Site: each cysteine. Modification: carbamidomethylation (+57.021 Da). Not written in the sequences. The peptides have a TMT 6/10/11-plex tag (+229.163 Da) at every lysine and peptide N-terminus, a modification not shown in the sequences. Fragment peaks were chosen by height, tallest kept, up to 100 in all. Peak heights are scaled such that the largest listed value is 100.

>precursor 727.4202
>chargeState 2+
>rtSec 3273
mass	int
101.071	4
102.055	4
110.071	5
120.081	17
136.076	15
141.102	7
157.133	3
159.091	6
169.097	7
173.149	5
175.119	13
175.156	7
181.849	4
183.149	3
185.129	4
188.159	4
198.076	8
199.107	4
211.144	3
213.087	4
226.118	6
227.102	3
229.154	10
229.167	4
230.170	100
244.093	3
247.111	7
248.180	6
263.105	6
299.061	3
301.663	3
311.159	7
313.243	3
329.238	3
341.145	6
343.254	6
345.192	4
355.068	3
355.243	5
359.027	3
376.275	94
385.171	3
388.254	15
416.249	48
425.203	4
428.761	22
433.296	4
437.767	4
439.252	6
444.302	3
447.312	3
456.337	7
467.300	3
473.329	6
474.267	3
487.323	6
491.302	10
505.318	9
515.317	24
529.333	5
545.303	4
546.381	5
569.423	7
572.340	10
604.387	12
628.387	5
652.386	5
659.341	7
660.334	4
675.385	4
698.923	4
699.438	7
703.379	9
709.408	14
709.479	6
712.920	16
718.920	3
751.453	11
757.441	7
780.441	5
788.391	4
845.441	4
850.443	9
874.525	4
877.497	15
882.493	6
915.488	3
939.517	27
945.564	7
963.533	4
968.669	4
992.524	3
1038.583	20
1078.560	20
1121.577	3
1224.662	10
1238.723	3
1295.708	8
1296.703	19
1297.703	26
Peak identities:
- 120.08: F immonium
- 159.09: W immonium
- 230.17: intact tag
- 376.28: y1
- 388.25: a1
- 416.25: b1
- 487.32: a2
- 491.30: y2
- 515.32: b2
- 572.34: b3
- 604.39: y3
- 675.39: a4
- 703.38: b4
- 751.45: y4
- 850.44: b5
- 882.49: y5
- 939.52: y6
- 963.53: b6
- 1038.58: y7
- 1078.56: b7
Candidate peptides:
  WVGMFLDK: 99%
Molecular formula: C64[13C]8H110N12[15N]2O15S | Theoretical neutral mass: 1452.8205 Da | Mass error: +3.7 ppm | Cleavages seen: 7 of 7 | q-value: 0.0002 | Precursor neutral mass: 1452.826 Da

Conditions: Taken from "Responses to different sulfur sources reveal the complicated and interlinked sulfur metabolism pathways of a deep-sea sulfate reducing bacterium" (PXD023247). The sample is from Oceanidesulfovibrio marinus. Recorded for this sample: run type: fraction series; strain: CS1; material: cells. Digestion enzyme: trypsin. Instrument used: Q Exactive Plus. Fragmentation used: HCD.